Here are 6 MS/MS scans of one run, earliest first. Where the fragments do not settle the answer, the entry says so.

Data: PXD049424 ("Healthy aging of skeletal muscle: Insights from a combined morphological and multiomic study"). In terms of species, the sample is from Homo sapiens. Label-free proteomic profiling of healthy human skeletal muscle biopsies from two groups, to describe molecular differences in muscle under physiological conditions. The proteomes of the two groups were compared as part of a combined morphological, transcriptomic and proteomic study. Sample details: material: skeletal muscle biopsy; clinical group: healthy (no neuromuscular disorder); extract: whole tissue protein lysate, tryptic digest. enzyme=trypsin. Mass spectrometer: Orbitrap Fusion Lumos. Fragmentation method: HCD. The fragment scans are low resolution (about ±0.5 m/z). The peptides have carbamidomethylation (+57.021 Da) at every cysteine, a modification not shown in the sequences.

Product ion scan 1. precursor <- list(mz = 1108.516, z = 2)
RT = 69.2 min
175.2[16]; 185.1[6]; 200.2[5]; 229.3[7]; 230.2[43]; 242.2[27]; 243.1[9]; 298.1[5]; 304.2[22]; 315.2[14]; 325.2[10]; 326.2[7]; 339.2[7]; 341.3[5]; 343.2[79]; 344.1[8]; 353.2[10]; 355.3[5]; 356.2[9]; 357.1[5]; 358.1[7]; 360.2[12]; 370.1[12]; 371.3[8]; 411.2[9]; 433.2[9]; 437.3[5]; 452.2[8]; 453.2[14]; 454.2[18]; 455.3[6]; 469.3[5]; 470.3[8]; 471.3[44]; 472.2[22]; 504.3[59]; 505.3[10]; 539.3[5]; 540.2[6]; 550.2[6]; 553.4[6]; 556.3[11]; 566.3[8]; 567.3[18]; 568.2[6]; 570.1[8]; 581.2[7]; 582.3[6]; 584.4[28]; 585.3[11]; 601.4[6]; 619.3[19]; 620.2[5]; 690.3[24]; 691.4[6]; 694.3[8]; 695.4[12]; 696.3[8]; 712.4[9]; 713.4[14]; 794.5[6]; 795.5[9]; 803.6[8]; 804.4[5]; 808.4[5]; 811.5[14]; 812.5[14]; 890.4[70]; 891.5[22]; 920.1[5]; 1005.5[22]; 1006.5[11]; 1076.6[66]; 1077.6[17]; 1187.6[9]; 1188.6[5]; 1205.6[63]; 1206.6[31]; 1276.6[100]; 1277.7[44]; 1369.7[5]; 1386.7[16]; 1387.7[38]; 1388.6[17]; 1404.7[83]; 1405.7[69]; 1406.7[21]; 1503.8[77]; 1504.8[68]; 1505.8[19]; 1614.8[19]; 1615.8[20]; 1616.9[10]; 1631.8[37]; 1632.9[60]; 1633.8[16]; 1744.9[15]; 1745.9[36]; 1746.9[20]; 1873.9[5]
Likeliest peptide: NDLQLQ(+0.98)VQAEADSLADAEER (highly likely)
Modifications: deamidation on Q6
Formula: C90H146N26O39
Organism: Homo sapiens
Fragment ions: y1 at 175.2, b2 at 230.2, y2 at 304.2, a3 at 315.2, b3-H2O at 325.2, b3 at 343.2, y3 at 433.2, b4-H2O at 453.2, b4-NH3 at 454.2, b4-NH3 iso1 at 455.3, b4 at 471.3, y4 at 504.3, y4 iso1 at 505.3, a5 at 556.3, b5-H2O at 566.3, b5-NH3 at 567.3, b5-NH3 iso1 at 568.2, b5 at 584.4, b5 iso1 at 585.3, y5-H2O at 601.4, y5 at 619.3, y5 iso1 at 620.2, y6 at 690.3, y6 iso1 at 691.4, b6-H2O at 695.4, b6 at 713.4, b7-H2O at 794.5, b7-NH3 at 795.5, y7 at 803.6, b7 at 812.5, y8 at 890.4, y8 iso1 at 891.5, y9 at 1005.5, y9 iso1 at 1006.5, y10 at 1076.6, y10 iso1 at 1077.6, y11-H2O at 1187.6, y11 at 1205.6, y11 iso1 at 1206.6, y12 at 1276.6, y12 iso1 at 1277.7, y13-H2O at 1386.7, y13 at 1404.7, y13 iso1 at 1405.7, y14 at 1503.8, y14 iso1 at 1504.8, y15-H2O at 1614.8, y15 at 1632.9, y15 iso1 at 1633.8, y16 at 1745.9, y16 iso1 at 1746.9, y17 at 1873.9

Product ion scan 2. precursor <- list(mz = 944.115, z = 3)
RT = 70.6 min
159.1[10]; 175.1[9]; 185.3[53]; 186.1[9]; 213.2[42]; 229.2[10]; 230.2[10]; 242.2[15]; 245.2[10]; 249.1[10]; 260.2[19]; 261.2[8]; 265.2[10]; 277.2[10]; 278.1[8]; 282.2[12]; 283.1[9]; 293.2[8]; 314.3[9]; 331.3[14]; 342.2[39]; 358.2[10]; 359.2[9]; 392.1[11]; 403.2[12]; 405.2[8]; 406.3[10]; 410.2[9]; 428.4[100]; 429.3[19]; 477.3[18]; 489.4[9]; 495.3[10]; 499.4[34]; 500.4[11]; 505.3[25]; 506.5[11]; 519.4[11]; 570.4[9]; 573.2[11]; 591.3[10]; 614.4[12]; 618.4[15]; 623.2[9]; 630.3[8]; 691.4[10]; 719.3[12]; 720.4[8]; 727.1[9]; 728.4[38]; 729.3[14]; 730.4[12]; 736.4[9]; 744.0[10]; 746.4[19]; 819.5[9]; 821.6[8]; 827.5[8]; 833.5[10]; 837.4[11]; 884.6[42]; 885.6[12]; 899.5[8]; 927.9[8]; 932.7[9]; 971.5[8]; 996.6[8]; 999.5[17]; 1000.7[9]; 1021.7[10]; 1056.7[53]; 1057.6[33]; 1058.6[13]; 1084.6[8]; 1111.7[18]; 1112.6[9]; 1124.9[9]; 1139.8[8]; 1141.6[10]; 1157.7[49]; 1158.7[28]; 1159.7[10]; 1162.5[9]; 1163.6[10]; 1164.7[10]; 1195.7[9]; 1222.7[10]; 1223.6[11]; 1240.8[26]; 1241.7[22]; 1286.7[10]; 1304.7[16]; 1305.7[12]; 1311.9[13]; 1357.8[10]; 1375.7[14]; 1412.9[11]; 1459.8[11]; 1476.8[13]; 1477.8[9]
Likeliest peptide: IVEYLQSYDEITAM(+15.99)TGDGVNDAPALK via the M+1 peak (less likely) or IVEYLQ(+0.98)SYDEITAM(+15.99)TGDGVNDAPALK (less likely)
Fragment ions under the best match: a2 at 185.3, b2 at 213.2, y2 at 260.2, a3 or y3-NH3 at 314.3, y3 at 331.3, b3 at 342.2, y4 at 428.4, y4 iso1 at 429.3, y5 at 499.4, y5 iso1 at 500.4, b4 at 505.3, b4 iso1 at 506.5, y6 at 614.4, b5 at 618.4, y7 at 728.4, y7 iso1 at 729.3, b6 at 746.4, y8 at 827.5, b7 at 833.5, y9 at 884.6, y9 iso1 at 885.6, b8 at 996.6, y10 at 999.5, y10 iso1 at 1000.7, y11 at 1056.7, y11 iso1 at 1057.6, b9 at 1111.7, b9 iso1 at 1112.6, y12 at 1157.7, y12 iso1 at 1158.7, b10-NH3 at 1223.6, y13 at 1304.7, y13 iso1 at 1305.7, y14 at 1375.7, y15-NH3 at 1459.8, y15 at 1476.8, y15 iso1 at 1477.8

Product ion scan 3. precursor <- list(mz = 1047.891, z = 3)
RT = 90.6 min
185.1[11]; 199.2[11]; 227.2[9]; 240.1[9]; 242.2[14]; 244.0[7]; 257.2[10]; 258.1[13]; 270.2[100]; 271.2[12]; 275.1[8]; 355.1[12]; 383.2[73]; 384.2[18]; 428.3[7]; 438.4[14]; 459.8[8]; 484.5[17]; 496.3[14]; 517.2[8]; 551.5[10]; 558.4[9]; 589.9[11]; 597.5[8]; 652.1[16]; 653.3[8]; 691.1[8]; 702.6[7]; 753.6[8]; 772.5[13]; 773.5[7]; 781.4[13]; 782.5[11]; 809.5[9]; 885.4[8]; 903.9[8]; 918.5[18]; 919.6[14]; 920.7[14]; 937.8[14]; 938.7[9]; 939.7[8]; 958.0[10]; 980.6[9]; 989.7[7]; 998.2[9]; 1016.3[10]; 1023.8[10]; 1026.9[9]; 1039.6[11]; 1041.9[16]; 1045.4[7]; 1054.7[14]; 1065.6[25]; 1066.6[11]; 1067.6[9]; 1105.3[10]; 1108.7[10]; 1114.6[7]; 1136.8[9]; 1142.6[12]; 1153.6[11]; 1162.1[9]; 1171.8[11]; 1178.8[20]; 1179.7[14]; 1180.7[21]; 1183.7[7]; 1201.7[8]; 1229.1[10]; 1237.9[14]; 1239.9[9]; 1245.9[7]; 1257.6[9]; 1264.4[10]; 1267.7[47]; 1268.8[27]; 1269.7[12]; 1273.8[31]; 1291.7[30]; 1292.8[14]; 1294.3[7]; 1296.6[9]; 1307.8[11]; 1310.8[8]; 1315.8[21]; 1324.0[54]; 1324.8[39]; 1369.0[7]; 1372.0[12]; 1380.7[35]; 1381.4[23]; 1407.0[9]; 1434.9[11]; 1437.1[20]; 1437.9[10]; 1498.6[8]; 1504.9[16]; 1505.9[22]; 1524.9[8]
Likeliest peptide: (+27.99)-QLLLTADDRVNPCIGGVILFHETLYQK (highly likely)
Modifications: formylation on the N-terminus
Formula: C141H225N37O42S
Organism: Homo sapiens
Fragment ions: a2 at 242.2, y2-H2O at 257.2, b2 at 270.2, y2 at 275.1, b3 at 383.2, b3 iso1 at 384.2, y3 at 438.4, y7++ at 459.8, b4 at 496.3, y4 at 551.5, y9++ at 589.9, b5 at 597.5, y6 at 781.4, y14++ at 809.5, y7 at 918.5, y24+++ at 920.7, b19++ at 1039.6, b9 at 1054.7, y8 at 1065.6, y8 iso1 at 1066.6, b10 at 1153.6, y9 at 1178.8, y9 iso1 at 1179.7, y21++ at 1237.9, b22++ at 1245.9, b11 at 1267.7, b11 iso1 at 1268.8, y10 at 1291.7, y10 iso1 at 1292.8, b23++ at 1296.6, y23++ at 1324.0, y24++ at 1380.7, y25++ at 1437.1, b26++ at 1498.6, y13 at 1504.9, b13 at 1524.9

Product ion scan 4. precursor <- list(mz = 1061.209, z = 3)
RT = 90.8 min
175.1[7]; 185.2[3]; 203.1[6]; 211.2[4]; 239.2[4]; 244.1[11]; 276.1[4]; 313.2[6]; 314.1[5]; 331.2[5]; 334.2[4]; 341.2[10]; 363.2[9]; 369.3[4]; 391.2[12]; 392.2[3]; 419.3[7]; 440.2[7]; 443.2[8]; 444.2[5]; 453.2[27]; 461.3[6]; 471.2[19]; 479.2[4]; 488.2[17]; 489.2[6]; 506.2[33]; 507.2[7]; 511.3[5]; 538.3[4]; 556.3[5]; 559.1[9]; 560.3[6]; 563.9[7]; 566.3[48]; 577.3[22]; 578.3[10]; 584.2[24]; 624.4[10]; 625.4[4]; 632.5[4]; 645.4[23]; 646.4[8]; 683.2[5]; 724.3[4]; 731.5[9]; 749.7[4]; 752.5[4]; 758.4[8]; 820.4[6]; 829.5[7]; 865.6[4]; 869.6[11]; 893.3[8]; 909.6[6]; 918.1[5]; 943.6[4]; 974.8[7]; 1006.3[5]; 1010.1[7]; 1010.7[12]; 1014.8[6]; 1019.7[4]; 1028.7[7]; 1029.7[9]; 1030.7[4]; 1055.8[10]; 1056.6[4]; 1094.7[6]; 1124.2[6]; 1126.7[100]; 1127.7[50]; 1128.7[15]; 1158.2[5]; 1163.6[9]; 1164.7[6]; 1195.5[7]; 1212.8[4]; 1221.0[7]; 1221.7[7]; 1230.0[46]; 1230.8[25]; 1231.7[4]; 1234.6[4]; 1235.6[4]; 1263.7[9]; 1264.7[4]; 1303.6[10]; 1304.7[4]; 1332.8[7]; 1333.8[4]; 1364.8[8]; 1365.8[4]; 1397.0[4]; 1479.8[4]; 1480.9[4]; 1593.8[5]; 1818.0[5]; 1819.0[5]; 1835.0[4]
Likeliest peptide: (+27.99)-TNFDAFPDKVAIQLNDTHPSLAIPELMR (highly likely)
Modifications: formylation on the N-terminus
Formula: C142H221N37O44S
Fragment ions: y1 at 175.1, b2 at 244.1, a3 at 363.2, b3 at 391.2, b3 iso1 at 392.2, y3 at 419.3, b4-H2O at 488.2, b4 at 506.2, b4 iso1 at 507.2, b5-H2O at 559.1, b5 at 577.3, b5 iso1 at 578.3, y11++ at 632.5, y5 at 645.4, y5 iso1 at 646.4, b6 at 724.3, y6 at 758.4, y7 at 829.5, y23+++ at 869.6, y16++ at 918.1, y18++ at 1010.1, b18++ at 1028.7, y9 at 1029.7, y9 iso1 at 1030.7, y10 at 1126.7, y10 iso1 at 1127.7, b10 at 1163.6, b10 iso1 at 1164.7, b22++ at 1212.8, y22++ at 1230.0, b11 at 1234.6, y11 at 1263.7, y11 iso1 at 1264.7, y23++ at 1303.6, y12 at 1364.8, y12 iso1 at 1365.8, y13 at 1479.8, y13 iso1 at 1480.9, y14 at 1593.8, y16 at 1835.0

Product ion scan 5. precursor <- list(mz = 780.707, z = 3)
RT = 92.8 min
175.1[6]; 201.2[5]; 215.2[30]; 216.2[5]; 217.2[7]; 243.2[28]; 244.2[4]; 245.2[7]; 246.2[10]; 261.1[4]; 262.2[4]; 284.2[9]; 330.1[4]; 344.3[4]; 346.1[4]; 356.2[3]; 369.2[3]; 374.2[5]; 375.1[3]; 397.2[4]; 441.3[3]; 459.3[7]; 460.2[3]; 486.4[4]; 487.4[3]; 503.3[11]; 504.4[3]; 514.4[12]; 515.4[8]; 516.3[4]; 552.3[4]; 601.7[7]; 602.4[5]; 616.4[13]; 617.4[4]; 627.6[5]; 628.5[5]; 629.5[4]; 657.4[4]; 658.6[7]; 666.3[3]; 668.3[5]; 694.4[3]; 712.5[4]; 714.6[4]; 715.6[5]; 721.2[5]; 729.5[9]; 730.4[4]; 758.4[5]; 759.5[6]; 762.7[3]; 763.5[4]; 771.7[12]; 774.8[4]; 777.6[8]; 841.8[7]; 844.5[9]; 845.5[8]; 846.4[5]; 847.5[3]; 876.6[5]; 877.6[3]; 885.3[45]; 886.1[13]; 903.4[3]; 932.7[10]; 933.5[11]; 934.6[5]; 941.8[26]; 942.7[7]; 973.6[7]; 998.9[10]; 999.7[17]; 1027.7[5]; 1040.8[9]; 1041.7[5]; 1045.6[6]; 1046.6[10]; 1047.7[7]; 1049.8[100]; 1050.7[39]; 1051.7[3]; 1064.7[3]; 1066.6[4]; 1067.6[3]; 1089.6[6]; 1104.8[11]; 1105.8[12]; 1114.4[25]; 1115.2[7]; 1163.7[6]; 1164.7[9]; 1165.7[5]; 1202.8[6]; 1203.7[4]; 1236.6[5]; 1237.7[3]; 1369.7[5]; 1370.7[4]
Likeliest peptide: LETDISQIQGEMEDIIQEAR with a sodium ion in place of a proton (+21.982 Da); the site is not settled (highly likely)
Organism: Homo sapiens
Fragment ions: y1 at 175.1, a2 at 215.2, b2 at 243.2, y2 at 246.2, b3 at 344.3, b4-H2O at 441.3, b4 at 459.3, y4 at 503.3, y4 iso1 at 504.4, y5 at 616.4, y5 iso1 at 617.4, y10++ at 628.5, y6 at 729.5, y6 iso1 at 730.4, y13++ at 777.6, y7 at 844.5, y15++ at 885.3, y16-H2O++ at 932.7, y16++ at 941.8, y8 at 973.6, y17++ at 998.9, y18++ at 1049.8, y19++ at 1114.4, b11 at 1236.6, b11 iso1 at 1237.7

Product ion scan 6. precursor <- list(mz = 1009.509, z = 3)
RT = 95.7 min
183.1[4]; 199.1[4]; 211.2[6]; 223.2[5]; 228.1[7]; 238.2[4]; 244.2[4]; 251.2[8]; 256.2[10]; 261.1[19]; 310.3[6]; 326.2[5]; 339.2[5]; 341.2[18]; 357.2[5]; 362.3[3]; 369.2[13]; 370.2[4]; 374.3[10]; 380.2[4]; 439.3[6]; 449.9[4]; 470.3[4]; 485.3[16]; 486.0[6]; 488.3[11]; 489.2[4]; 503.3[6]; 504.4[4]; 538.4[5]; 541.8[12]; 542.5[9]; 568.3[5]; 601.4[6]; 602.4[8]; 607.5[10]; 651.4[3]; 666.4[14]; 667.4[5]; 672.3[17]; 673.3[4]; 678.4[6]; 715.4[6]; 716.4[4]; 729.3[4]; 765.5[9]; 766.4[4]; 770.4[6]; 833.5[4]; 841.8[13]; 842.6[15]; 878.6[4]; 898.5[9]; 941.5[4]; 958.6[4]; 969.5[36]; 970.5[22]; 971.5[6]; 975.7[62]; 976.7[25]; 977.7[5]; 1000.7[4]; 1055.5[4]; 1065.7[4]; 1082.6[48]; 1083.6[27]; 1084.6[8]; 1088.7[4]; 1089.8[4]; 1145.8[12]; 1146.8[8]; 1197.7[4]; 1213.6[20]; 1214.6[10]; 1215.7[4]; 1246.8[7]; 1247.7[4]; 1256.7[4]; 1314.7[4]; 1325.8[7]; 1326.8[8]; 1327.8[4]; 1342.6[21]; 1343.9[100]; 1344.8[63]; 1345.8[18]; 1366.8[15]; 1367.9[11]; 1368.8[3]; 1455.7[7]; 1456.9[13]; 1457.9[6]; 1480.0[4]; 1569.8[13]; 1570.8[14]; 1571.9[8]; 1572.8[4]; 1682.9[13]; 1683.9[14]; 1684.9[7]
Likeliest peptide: HLEGMSDQAIMELNLPTGIPIVYELNK via the M+1 peak (more likely than not) or HLEGMSDQAIMELN(+0.98)LPTGIPIVYELNK (less likely)
Organism: Homo sapiens
Fragment ions under the best match: a2 at 223.2, y2-NH3 at 244.2, b2 at 251.2, y2 at 261.1, b3-H2O at 362.3, y3 at 374.3, b3 at 380.2, b8++ at 449.9, b9++ or y4-H2O at 485.3, y8++ at 488.3, y4 at 503.3, b10++ at 541.8, b5 at 568.3, b11++ at 607.5, y5 at 666.4, y5 iso1 at 667.4, b12++ or y12++ at 672.3, y6 at 765.5, y6 iso1 at 766.4, b7 at 770.4, b15++ at 841.8, y15++ at 842.6, y7 at 878.6, b8 at 898.5, y8-NH3 at 958.6, b9 or b18++ at 969.5, y8 at 975.7, y8 iso1 at 976.7, b10 at 1082.6, b10 iso1 at 1083.6, y9 at 1088.7, y9 iso1 at 1089.8, y10 at 1145.8, y10 iso1 at 1146.8, b11 at 1213.6, b11 iso1 at 1214.6, y11 at 1246.8, y11 iso1 at 1247.7, y12-H2O at 1325.8, b12 at 1342.6, y12 at 1343.9, y12 iso1 at 1344.8, b13 at 1455.7, y13 at 1456.9, y13 iso1 at 1457.9, b14 at 1569.8, y14 at 1570.8, y14 iso1 at 1571.9, b15 at 1682.9, b15 iso1 at 1683.9